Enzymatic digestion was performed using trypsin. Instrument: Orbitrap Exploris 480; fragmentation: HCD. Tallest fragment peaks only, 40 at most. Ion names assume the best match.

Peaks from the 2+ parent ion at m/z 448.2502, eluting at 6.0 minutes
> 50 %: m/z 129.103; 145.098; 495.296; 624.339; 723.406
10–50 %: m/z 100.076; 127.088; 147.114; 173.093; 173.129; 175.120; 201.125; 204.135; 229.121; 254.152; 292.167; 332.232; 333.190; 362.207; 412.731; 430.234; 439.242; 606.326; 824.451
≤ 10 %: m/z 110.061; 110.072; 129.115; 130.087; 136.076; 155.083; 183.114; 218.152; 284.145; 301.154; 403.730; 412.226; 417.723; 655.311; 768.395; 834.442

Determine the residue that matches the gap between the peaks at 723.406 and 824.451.
They sit 101.045 apart, and that matches threonine (T) (residue mass 101.048).

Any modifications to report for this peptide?
None.

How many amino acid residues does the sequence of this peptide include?
Residues: 8.

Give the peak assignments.
147.114 is y1 +K, 204.135 is y2 +G, 332.232 is y3 +K, 495.296 is y4 +Y, 624.339 is y5 +E, 723.406 is y6 +V, 362.207 is y6++, 824.451 is y7 +T, 412.731 is y7++, 173.093 is b2 +AT, 129.103 is y1-H2O, 130.087 is y1-NH3, 606.326 is y5-H2O, 403.730 is y7-H2O++, 155.083 is b2-H2O, 254.152 is b3-H2O, 145.098 is a2, 439.242 is precursor-H2O++, 173.129 is internal TV-CO, 183.114 is internal TV-H2O, 201.125 is internal TV, 229.121 is internal VE, 292.167 is internal YK, 136.076 is immonium Y

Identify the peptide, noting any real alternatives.
ATVEYKGK
Posterior probability: 99%

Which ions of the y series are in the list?
y1, y2, y3, y4, y5, y6 and y7.